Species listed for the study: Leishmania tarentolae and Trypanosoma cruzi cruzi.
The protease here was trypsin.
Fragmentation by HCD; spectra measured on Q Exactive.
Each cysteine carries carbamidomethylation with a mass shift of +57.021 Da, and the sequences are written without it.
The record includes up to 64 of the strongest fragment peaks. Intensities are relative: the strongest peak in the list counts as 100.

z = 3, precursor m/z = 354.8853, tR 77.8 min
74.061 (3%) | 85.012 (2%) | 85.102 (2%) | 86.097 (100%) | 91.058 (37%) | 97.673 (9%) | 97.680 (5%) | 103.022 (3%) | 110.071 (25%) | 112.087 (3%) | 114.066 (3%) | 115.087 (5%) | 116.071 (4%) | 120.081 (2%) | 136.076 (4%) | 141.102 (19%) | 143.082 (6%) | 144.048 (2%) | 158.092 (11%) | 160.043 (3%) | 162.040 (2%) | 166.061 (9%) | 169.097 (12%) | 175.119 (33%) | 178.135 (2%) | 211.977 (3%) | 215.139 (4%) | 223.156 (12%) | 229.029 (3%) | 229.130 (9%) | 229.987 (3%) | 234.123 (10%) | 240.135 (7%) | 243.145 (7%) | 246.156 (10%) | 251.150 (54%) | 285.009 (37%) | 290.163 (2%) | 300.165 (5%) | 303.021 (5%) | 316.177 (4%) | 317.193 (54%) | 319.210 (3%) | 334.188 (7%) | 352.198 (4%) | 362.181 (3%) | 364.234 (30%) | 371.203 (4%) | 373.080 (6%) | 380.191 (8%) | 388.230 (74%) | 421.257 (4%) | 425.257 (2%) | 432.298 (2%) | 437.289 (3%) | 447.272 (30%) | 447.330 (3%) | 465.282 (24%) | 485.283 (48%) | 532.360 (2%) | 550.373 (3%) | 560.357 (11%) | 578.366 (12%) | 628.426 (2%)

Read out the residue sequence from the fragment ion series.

Precursor: m/z 354.8853; charge: 3+; neutral mass: 1061.634 Da.

From the C-terminus, the y series, with water plus one proton (19.018) as its origin:
y1 175.119: +156.101 = R
y2 246.156: +71.037 = A
y3 317.193: +71.037 = A
y4 388.230: +71.037 = A
y5 485.283: +97.053 = P
MH+ - last y ion: 577.36 = unidentified residues

For the b series, read from the N-terminus and start from a proton (1.007):
b2 251.150: +250.143 = a gap (could be H + L/I, in either order)
b3 364.234: +113.084 = L/I
b4 465.282: +101.048 = T
b5 578.366: +113.084 = L/I

Result: [250.143 Da]LTLPAAAR, incomplete where a mass is shown. Any L could be I.

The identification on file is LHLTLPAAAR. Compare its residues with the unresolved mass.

250.143 = LH (calculated 250.143)
Its calculated mass is 1061.635 Da, and the precursor gives 1061.634.

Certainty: 99%
Annotation: 74.061 T immonium | 86.097 L/I immonium | 110.071 H immonium | 112.087 R-NH3 immonium | 115.087 int. AA-CO | 141.102 int. PA-CO | 143.082 int. AA | 158.092 y1-NH3 | 169.097 int. PA | 175.119 y1 | 215.139 int. LT | 223.156 a2 | 229.130 y2-NH3 | 240.135 int. PAA | 243.145 y5^2 | 246.156 y2 | 251.150 b2 | 300.165 y3-NH3 | 317.193 y3 | 334.188 int. HLT-H2O | 352.198 int. HLT | 364.234 b3 | 371.203 y4-NH3 | 388.230 y4 | 437.289 a4 | 447.272 b4-H2O | 465.282 b4 | 485.283 y5 | 550.373 a5 | 560.357 b5-H2O | 578.366 b5